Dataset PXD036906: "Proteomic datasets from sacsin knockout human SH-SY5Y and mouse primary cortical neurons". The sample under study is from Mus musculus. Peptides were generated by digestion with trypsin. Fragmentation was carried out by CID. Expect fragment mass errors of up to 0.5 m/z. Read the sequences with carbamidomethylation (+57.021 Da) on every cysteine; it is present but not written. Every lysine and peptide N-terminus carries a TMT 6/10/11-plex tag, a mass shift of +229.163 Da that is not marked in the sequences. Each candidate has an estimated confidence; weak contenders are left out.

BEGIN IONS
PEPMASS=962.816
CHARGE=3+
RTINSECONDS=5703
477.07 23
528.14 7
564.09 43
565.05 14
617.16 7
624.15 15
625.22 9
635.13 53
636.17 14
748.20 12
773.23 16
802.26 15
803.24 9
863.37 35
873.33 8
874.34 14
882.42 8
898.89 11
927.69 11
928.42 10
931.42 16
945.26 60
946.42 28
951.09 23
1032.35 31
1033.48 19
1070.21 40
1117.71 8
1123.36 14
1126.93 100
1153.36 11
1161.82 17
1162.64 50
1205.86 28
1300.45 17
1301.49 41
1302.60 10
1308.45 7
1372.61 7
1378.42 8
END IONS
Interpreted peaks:
mz,ion
477.07,y4
564.09,y5
635.13,y6
748.20,y7
1123.36,y10
927.69,y16++
773.23,b6
874.34,b7
945.26,b8
1032.35,b9
882.42,b15++
1070.21,b18++
1126.93,b19++
1161.82,b20++
1205.86,b21++
617.16,y6-H2O
873.33,b15-H2O++
1153.36,b20-H2O++ or b20-NH3++
565.05,y5 iso1
636.17,y6 iso1
946.42,b8 iso1
1033.48,b9 iso1
Ranking:
- AAQSSVTASPQTEEFFDLIASSQSR - 90%
Modifications: only the fixed ones; Molecular formula: C121[13C]4H197N32[15N]O45; Monoisotopic mass: 2885.4246 Da; Share of listed intensity explained: 66%; Taxon: Mus musculus; Precursor neutral mass: 2885.426 Da